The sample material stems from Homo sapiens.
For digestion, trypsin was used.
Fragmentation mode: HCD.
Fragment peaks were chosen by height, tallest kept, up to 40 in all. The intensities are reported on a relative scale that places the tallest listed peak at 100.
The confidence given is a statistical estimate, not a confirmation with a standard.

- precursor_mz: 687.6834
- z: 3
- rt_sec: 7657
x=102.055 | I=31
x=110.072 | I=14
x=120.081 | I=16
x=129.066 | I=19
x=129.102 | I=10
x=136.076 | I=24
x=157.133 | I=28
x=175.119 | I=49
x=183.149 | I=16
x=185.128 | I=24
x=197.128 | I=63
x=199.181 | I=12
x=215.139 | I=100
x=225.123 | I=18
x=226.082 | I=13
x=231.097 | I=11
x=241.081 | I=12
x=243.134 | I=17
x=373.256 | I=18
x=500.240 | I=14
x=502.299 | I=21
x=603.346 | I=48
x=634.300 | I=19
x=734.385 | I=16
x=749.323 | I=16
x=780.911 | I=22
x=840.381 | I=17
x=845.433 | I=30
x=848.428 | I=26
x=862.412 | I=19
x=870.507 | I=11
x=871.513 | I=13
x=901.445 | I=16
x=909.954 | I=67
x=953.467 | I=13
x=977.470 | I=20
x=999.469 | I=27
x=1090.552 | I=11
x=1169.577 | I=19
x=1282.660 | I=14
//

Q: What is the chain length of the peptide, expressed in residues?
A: The peptide is 17 residues long.

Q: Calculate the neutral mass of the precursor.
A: It is 2060.028 Da, since (m/z − 1.00728) × 3 gives that value.

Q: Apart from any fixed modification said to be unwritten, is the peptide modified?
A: No, none.

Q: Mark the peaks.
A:
y1+ +R: 175.119
y3+ +VV: 373.256
y4+ +E: 502.299
y5+ +T: 603.346
y6+ +M: 734.385
y7+ +N: 848.428
y8+ +E: 977.470
y9+ +L: 1090.552
y13++: 780.911
y14++ +E: 845.433
y15++ +E: 909.954
b2+ +EI: 243.134
y15-NH3++: 901.445
b2-H2O+: 225.123
b7-H2O+: 840.381
b8-H2O+: 953.467
a1+: 102.055
a2+: 215.139
internal-TE: 231.097

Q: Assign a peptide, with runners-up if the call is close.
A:
  EIEENSRLLENMTEVVR (prob. 99%)

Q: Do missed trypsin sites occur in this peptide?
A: Missed sites: 1, after R7.

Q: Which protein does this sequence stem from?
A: Pyridoxal-dependent decarboxylase domain-containing protein 1 (PDXDC1, Q6P996), residues 598 to 614.

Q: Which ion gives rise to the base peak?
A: m/z 215.139 represents a2+, namely the first 2 residues (EI), charge 1+, minus CO.